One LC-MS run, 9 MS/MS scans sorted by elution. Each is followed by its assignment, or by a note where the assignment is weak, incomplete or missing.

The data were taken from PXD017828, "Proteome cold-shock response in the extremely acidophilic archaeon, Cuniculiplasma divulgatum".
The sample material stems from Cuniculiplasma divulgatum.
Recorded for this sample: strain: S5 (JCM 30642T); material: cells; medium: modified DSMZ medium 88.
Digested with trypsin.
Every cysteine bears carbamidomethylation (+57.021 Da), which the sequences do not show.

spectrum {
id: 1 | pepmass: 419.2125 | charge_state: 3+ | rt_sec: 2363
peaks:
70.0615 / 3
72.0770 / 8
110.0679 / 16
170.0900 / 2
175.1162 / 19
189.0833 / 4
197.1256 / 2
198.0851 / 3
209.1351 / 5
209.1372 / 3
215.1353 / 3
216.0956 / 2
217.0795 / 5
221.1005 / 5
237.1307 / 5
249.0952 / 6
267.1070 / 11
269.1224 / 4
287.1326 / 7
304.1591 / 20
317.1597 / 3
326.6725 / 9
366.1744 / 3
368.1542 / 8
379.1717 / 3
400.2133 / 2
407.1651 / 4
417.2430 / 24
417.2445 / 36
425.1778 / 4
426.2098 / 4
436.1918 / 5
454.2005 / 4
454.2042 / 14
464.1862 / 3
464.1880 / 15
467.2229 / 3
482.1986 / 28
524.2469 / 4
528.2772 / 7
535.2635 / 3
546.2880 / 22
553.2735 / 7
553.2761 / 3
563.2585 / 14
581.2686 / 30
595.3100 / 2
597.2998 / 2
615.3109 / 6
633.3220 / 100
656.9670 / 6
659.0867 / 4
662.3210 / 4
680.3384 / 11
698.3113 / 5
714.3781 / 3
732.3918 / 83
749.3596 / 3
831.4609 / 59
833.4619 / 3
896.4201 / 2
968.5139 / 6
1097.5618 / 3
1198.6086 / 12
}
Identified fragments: 175.1162 y1, 267.1070 EH internal, 287.1326 y2-17, 304.1591 y2, 317.1597 y5^2, 366.1744 EHV internal, 368.1542 TEH internal, 400.2133 y3-17, 407.1651 b4-18, 417.2445 y3, 425.1778 b4, 467.2229 TEHV internal, 524.2469 b5, 528.2772 y4-18, 546.2880 y4, 615.3109 y5-18, 633.3220 y5, 714.3781 y6-18, 732.3918 y6, 831.4609 y7, 968.5139 y8, 1097.5618 y9, 1198.6086 y10
Peptide: GTEHVVSEIER, 0.99
Formula: C52H86N16O20
Calculated mass: 1254.6204 Da

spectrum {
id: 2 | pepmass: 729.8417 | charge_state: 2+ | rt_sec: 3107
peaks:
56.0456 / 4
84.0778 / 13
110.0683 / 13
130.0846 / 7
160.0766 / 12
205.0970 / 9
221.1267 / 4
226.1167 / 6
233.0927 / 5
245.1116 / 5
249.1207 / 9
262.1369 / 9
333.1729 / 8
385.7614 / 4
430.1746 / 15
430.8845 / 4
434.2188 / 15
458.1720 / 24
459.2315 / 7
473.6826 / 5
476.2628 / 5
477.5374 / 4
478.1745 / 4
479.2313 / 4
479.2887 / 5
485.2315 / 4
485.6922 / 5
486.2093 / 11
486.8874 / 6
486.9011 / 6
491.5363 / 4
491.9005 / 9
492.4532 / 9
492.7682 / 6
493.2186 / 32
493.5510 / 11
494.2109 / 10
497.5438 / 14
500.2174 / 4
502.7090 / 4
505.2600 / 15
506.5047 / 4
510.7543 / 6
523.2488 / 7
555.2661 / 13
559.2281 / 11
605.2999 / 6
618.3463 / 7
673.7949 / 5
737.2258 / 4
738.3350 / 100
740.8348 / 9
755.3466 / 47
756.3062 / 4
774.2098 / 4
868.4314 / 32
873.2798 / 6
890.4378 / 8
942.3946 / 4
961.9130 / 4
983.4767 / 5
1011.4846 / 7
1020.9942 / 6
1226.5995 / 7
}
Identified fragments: 130.0846 y1-17, 205.0970 a2, 233.0927 b2, 245.1116 y2-17, 262.1369 y2, 333.1729 y3, 434.2188 y4, 505.2600 y5, 618.3463 y6, 983.4767 y9, 1226.5995 y12
Peptide: MTTAAEDVLATADK + a sodium ion in place of a proton (+21.982 Da) (site open), 0.40; alternatively something unlisted, 0.60

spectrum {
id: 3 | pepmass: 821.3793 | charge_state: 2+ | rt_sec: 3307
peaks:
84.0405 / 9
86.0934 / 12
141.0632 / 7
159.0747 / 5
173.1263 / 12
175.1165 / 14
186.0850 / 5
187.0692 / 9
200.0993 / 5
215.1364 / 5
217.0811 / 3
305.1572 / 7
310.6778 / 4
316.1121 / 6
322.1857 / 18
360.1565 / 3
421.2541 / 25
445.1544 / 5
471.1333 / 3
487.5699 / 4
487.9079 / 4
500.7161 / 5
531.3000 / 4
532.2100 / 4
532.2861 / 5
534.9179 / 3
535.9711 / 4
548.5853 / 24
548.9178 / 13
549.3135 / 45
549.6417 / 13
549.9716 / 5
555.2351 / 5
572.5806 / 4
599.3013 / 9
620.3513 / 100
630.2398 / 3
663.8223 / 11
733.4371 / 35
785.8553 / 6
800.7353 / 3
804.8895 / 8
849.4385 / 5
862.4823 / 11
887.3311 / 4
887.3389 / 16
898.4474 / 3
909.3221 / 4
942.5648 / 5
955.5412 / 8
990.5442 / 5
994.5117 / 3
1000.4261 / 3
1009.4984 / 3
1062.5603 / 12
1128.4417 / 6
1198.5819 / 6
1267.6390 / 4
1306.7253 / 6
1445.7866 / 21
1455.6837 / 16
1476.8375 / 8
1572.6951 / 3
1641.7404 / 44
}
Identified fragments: none made
Peptide: not identified

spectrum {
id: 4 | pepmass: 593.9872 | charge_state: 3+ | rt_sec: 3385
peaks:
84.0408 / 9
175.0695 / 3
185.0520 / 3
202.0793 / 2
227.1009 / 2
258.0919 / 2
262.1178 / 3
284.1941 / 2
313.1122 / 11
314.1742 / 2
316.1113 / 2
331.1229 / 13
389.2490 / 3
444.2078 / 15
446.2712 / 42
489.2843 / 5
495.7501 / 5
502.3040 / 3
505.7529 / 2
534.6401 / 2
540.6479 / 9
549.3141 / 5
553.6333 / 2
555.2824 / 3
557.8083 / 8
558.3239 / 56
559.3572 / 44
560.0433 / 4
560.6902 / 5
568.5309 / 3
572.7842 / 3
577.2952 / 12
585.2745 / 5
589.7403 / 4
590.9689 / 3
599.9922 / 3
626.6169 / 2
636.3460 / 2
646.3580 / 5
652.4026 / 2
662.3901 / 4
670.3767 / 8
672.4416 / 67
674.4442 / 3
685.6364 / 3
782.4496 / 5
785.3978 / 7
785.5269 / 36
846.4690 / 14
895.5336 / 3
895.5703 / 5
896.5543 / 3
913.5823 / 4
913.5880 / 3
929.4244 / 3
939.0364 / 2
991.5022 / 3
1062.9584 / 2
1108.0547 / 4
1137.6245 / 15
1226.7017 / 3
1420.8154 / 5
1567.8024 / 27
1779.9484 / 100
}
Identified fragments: 782.4496 y7, 895.5336 y8, 1567.8024 y14, 1779.9484 p
Peptide: IVDEADELIAHNTIVK, 0.50; alternatively something unlisted, 0.50

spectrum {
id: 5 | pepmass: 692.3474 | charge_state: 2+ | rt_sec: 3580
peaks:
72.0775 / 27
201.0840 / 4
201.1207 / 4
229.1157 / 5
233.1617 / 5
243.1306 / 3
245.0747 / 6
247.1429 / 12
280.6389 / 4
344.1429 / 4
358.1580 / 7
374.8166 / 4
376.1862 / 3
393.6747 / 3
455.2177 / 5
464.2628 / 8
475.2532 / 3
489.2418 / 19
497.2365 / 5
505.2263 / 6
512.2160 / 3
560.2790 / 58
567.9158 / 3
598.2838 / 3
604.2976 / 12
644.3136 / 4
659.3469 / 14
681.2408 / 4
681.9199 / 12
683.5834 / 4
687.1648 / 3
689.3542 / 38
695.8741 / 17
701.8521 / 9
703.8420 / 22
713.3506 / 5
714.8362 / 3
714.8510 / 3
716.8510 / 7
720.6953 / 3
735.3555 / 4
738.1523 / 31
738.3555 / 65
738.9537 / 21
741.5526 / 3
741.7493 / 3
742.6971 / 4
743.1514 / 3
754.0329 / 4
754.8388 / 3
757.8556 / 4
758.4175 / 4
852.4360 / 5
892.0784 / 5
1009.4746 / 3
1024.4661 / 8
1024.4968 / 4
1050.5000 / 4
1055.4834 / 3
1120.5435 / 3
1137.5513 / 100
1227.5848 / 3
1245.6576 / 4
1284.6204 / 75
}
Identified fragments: 247.1429 b2, 489.2418 y4, 497.2365 b4, 560.2790 y5, 659.3469 y6, 758.4175 y7, 1024.4661 y9, 1024.4968 b9, 1137.5513 y10, 1284.6204 y11
Peptide: VFLDEVVAEANR plus a sodium ion in place of a proton (+21.982 Da), site not determined, 0.90

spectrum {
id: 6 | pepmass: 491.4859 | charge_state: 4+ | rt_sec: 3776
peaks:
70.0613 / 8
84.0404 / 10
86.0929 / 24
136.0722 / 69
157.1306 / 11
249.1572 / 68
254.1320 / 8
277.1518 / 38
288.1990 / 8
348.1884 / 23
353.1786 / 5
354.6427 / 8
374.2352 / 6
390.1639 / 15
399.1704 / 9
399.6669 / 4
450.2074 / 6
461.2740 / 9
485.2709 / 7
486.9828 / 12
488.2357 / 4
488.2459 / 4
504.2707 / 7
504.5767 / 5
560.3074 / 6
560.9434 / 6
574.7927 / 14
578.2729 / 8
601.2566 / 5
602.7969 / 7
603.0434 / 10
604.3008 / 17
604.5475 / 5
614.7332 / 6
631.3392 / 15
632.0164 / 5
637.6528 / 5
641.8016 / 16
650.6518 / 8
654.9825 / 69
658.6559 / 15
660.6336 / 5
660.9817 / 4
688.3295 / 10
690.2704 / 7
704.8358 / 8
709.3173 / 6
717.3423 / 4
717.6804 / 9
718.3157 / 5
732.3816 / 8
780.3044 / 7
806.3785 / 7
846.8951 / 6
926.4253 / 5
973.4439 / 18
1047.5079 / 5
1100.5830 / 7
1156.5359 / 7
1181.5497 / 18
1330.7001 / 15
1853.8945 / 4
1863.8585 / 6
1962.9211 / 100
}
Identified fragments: none made
Peptide: none found

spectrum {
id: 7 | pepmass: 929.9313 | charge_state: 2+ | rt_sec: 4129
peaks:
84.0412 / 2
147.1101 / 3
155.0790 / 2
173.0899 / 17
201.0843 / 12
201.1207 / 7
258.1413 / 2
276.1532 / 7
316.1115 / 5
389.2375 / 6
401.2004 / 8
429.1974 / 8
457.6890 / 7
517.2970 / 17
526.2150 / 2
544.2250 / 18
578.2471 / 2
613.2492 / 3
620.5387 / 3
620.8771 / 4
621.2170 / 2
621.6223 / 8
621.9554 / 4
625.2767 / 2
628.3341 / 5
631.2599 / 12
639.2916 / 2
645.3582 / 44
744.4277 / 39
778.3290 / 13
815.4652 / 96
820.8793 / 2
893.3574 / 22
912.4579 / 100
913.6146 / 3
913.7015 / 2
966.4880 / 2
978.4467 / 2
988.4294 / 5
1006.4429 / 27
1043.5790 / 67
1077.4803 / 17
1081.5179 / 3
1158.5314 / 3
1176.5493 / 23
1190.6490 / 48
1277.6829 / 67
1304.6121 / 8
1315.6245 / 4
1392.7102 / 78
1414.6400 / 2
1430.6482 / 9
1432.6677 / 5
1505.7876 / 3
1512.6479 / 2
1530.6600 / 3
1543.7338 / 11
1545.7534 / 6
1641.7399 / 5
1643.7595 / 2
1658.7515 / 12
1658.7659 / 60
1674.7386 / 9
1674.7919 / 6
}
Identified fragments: 147.1101 y1, 173.0899 a2, 201.0843 b2, 316.1115 b3, 401.2004 a4, 429.1974 b4, 526.2150 b5-18, 544.2250 b5, 613.2492 b6-18, 631.2599 b6, 778.3290 b7, 820.8793 y14-18^2, 893.3574 b8, 966.4880 y8, 978.4467 a9, 988.4294 b9-18, 1006.4429 b9, 1077.4803 b10, 1081.5179 y9, 1158.5314 b11-18, 1176.5493 b11, 1304.6121 b12, 1315.6245 y11, 1414.6400 b13-18, 1430.6482 y12, 1432.6677 b13, 1543.7338 y13, 1545.7534 b14, 1641.7399 y14-17, 1658.7659 y14
Peptide: AEDLDSFDIAVQQLEK plus a potassium ion in place of a proton (+37.956 Da), site not determined, 0.90

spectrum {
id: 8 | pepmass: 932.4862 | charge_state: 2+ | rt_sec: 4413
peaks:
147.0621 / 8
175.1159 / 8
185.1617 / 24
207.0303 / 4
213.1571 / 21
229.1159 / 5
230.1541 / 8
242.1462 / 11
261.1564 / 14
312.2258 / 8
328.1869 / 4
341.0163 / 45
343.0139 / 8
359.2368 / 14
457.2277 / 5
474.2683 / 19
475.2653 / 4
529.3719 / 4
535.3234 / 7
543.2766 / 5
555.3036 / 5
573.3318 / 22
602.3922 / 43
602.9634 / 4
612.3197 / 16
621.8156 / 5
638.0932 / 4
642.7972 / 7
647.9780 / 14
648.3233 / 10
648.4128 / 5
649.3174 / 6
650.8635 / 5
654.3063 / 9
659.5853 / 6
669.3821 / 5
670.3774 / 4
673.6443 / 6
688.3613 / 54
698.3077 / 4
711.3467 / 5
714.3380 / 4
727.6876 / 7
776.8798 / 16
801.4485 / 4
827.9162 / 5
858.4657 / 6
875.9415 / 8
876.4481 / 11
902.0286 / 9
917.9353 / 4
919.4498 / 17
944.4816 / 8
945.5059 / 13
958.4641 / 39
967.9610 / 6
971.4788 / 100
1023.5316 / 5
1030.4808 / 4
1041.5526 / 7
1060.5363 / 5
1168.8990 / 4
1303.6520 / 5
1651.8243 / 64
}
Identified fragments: 175.1159 y1, 185.1617 a2, 213.1571 b2, 312.2258 b3, 328.1869 VLD internal, 359.2368 y3, 457.2277 VLDE internal, 474.2683 y4, 573.3318 y5, 654.3063 y12-17^2, 669.3821 b6, 688.3613 y6, 776.8798 y14^2, 801.4485 y7, 858.4657 y8, 875.9415 y16^2, 876.4481 y16^2+i, 945.5059 y9, 1651.8243 y15
Peptide: IVVLDEIDSGLDVDALR with a sodium ion in place of a proton (+21.982 Da) (unlocalised), 0.90

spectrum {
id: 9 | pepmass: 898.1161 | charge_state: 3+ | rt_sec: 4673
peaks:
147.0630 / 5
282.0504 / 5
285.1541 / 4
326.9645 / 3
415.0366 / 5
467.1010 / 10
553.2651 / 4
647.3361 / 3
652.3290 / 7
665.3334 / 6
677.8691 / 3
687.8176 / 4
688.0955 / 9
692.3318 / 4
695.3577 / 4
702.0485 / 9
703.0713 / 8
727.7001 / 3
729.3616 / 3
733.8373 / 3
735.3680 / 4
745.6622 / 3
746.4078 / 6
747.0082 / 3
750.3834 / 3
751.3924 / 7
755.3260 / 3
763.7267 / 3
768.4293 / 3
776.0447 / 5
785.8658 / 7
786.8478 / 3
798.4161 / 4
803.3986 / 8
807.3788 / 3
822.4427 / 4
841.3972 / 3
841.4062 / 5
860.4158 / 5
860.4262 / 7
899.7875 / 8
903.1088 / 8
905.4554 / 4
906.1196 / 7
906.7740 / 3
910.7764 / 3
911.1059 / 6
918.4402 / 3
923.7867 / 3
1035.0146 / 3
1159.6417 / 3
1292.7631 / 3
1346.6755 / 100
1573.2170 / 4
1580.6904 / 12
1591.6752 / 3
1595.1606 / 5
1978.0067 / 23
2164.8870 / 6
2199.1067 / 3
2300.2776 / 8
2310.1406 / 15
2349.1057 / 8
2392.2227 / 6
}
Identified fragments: 285.1541 b3, 553.2651 y4, 652.3290 y5, 750.3834 b8-18, 751.3924 y6, 807.3788 y14^2, 822.4427 y7, 860.4262 y24^3, 1035.0146 y19^2, 1346.6755 p^2
Peptide: IGNPLESGVLVGPLIDEEAVVNYEK plus a calcium ion in place of two protons (+37.947 Da), site not determined, 0.40; alternatively something unlisted, 0.60